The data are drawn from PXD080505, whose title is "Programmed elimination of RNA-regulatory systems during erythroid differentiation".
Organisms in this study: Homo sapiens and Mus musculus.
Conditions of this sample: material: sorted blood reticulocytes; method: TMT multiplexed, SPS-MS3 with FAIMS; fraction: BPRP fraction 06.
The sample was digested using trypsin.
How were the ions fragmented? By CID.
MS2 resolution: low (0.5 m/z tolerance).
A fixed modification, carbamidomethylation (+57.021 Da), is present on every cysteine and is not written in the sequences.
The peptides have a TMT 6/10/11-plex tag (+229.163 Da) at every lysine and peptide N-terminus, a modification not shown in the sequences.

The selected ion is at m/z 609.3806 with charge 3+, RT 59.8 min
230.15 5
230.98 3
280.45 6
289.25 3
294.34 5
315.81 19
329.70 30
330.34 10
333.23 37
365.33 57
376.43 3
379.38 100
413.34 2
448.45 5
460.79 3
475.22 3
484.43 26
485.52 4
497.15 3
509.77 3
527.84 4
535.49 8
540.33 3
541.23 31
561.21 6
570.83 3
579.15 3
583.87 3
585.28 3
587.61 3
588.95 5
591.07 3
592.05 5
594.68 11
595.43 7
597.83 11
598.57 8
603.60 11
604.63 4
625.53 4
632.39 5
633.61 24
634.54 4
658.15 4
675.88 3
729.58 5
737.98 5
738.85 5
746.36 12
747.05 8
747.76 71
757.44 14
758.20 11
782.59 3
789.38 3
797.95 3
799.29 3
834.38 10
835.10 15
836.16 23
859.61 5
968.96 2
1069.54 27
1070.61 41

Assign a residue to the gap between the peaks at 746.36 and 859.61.
The gap amounts to 113.25; the matching residue is leucine or isoleucine (L/I) at residue mass 113.08.

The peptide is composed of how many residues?
13 amino acid residues.

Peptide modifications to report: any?
Modifications to report: none.

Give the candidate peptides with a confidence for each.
{"KAVPLINAIDTGR": "very high"}

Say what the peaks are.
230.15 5 ?
230.98 3 ?
280.45 6 ?
289.25 3 ?
294.34 5 ?
315.81 19 ?
329.70 30 b2 2+
330.34 10 ?
333.23 37 y3
365.33 57 ?
376.43 3 ?
379.38 100 b3 2+
413.34 2 ?
448.45 5 ?
460.79 3 ?
475.22 3 ?
484.43 26 b5 2+
485.52 4 ?
497.15 3 ?
509.77 3 ?
527.84 4 ?
535.49 8 y10 2+
540.33 3 ?
541.23 31 b6 2+
561.21 6 y5
570.83 3 ?
579.15 3 ?
583.87 3 ?
585.28 3 ?
587.61 3 ?
588.95 5 ?
591.07 3 ?
592.05 5 ?
594.68 11 ?
595.43 7 ?
597.83 11 b7 2+
598.57 8 ?
603.60 11 precursor-H2O 3+
604.63 4 ?
625.53 4 ?
632.39 5 y6
633.61 24 b8 2+
634.54 4 ?
658.15 4 ?
675.88 3 ?
729.58 5 a3
737.98 5 ?
738.85 5 ?
746.36 12 y7
747.05 8 ?
747.76 71 b10 2+
757.44 14 b3
758.20 11 ?
782.59 3 ?
789.38 3 ?
797.95 3 b11 2+
799.29 3 ?
834.38 10 ?
835.10 15 ?
836.16 23 ?
859.61 5 y8
968.96 2 ?
1069.54 27 y10
1070.61 41 ?

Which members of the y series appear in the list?
y3, y5, y6, y7, y8 and y10.

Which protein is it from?
COMM domain-containing protein 10 (Commd10, Q8JZY2, Mus musculus), residues 17 to 29.

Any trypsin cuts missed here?
1 altogether: after K1.